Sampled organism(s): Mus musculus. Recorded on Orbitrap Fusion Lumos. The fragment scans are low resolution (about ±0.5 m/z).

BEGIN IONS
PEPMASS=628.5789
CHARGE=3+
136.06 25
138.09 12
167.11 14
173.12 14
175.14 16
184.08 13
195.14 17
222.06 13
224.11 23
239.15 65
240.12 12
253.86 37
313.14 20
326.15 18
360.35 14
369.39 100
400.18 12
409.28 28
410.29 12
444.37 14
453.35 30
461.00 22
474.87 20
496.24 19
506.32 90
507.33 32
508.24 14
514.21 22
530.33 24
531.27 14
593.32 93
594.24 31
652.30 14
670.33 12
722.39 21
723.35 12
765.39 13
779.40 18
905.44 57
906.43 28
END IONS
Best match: unidentified
Precursor neutral mass: 1882.715 Da